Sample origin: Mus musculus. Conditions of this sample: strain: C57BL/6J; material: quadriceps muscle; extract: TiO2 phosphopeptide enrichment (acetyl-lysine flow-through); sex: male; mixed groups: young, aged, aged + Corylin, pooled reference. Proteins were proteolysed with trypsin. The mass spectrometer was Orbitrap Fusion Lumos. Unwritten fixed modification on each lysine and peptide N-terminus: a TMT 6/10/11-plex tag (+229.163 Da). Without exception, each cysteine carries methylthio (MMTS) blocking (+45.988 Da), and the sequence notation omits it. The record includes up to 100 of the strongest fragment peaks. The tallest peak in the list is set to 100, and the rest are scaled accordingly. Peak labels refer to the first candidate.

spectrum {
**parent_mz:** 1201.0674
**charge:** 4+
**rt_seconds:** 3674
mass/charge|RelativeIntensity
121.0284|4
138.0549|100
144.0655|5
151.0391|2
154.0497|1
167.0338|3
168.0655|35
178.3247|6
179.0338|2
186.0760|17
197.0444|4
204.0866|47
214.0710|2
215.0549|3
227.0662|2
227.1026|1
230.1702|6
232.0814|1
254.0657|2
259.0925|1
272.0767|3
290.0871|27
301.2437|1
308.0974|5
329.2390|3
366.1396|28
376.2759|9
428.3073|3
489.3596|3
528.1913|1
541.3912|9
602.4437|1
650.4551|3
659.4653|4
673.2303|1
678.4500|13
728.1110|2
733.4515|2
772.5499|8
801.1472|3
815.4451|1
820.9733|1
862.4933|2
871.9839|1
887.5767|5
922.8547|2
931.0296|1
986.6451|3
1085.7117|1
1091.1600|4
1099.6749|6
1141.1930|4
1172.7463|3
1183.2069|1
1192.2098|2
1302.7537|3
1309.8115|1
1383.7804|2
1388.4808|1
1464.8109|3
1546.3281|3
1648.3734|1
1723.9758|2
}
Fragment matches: ox HexNAc fragment at 138.0549; ox HexNAc fragment at 144.0655; ox HexNAc-2H2O at 168.0655; ox HexNAc-H2O at 186.0760; ox HexNAc at 204.0866; whole tag at 230.1702; ox NeuGc-H2O at 290.0871; a1 at 301.2437; ox NeuGc at 308.0974; b1 at 329.2390; ox HexHexNAc at 366.1396; y1 at 376.2759; b2 at 428.3073; y2 at 489.3596; ox Hex2HexNAc at 528.1913; b3 at 541.3912; y3 at 602.4437; a4 at 650.4551; y4 at 659.4653; b4 at 678.4500; Y0+++ at 733.4515; y5 at 772.5499; Y1+++ at 801.1472; y13-NH3++ at 820.9733; y6 at 887.5767; Y3+++ at 922.8547; y7 at 986.6451; y8 at 1085.7117; Y0++ at 1099.6749; y9 at 1172.7463; Y2++ at 1302.7537; y10 at 1309.8115; Y3++ at 1383.7804; Y4++ at 1464.8109
Interpretation: VVLHPN(HexNAc5Hex6NeuGc2)HSVVDIGLIK at M+1
Confidence: 90%
Modified residues: an N-glycan of composition HexNAc5Hex6NeuGc2 on N6
Molecular formula: C194[13C]8H333N31[15N]2O98
Theoretical neutral mass: 4799.2297 Da
Cleavages seen: 14 of 15
Taxon: Mus musculus
Measured neutral mass: 4800.240 Da (M+1 peak)
Residues whose order the peaks leave open: P5-N6